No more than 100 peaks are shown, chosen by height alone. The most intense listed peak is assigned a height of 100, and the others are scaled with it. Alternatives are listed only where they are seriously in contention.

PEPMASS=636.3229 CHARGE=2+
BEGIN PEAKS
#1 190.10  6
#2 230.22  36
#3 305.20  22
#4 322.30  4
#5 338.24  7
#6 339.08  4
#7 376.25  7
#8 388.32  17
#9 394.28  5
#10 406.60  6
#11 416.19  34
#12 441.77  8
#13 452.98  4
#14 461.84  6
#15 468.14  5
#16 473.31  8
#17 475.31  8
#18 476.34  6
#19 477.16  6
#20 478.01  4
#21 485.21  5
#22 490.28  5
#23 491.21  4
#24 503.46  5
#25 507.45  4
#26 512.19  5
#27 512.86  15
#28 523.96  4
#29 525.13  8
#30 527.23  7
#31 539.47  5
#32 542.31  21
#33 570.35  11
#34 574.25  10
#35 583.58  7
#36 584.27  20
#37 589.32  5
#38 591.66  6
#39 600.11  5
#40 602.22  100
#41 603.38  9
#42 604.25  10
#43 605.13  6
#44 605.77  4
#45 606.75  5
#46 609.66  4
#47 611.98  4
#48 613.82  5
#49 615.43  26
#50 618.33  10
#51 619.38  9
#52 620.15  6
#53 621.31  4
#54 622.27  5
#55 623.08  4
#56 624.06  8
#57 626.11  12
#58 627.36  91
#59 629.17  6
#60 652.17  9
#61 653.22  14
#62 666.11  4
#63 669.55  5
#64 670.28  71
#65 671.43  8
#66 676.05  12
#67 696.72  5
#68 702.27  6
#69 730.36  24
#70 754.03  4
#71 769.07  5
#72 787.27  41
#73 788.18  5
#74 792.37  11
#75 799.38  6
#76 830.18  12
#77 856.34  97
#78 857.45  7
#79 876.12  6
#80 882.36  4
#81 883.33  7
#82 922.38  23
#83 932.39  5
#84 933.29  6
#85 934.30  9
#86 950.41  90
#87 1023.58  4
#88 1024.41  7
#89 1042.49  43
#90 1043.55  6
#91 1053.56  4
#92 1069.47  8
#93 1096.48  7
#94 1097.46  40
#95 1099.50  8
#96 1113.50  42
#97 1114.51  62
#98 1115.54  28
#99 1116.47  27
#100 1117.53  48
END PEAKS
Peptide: [TMT6plex]-WGEQGYFR
Posterior probability: 0.99
PTMs: a TMT 6/10/11-plex tag on the N-terminus | Precursor error: +1.2 ppm | Intensity explained: 52% | Bond coverage: 7 of 7 | Species: Paratrimastix pyriformis | Observed mass: 1270.631 Da | Order not fixed by the main ion series: none
Interpreted peaks:
- y3, 485.21
- y4, 542.31
- y5, 670.28
- y6, 799.38
- y7, 856.34
- b1, 416.19
- b2, 473.31
- b3, 602.22
- b4, 730.36
- b5, 787.27
- b6, 950.41
- b7, 1097.46
- y2-NH3, 305.20
- y3-NH3, 468.14
- y5-NH3, 653.22
- b3-H2O, 584.27
- b6-H2O, 932.39
- b6-NH3, 933.29
- a1, 388.32
- a3, 574.25
- a6, 922.38
- a7, 1069.47
- parent-H2O++, 627.36
- b3 isotope, 603.38
- y5 isotope, 671.43
- b5 isotope, 788.18
- y7 isotope, 857.45

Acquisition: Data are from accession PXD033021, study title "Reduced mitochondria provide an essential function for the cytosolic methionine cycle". Source species: Paratrimastix pyriformis. Conditions of this sample: material: cells; tmt channels: differential centrifugation subcellular fractions (LOPIT). Protease used: trypsin. Recorded with CID fragmentation (instrument: Orbitrap Fusion). Fragment masses are of low resolution, good to about 0.5 m/z.